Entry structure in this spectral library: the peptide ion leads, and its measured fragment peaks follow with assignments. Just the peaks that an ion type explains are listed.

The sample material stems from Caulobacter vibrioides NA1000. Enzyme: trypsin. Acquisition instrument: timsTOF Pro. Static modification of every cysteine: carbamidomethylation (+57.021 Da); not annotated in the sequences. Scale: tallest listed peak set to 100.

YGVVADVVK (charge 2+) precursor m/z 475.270
221.090 , 9.3 [b2]
286.138 , 28.5 [int(VAD)]
320.160 , 6.6 [b3]
345.249 , 17.7 [y3]
385.209 , 22.9 [int(VVAD)]
419.227 , 4.1 [b4]
443.250 , 3.5 [y4-NH3]
460.282 , 17.4 [y4]
531.314 , 71.3 [y5]
605.290 , 6.3 [b6]
612.373 , 2.5 [y6-H2O]
630.381 , 100.0 [y6]
729.450 , 35.3 [y7]
786.469 , 86.8 [y8]
Chance of being right: 0.99

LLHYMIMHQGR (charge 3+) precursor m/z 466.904
232.138 , 20.1 [y2]
360.199 , 56.4 [y3]
497.256 , 100.0 [y4]
518.246 , 17.9 [y8++]
628.301 , 39.7 [y5]
658.342 , 24.6 [b5]
741.385 , 37.5 [y6]
872.423 , 34.3 [y7]
1172.557 , 32.5 [y9]
Chance of being right: 0.90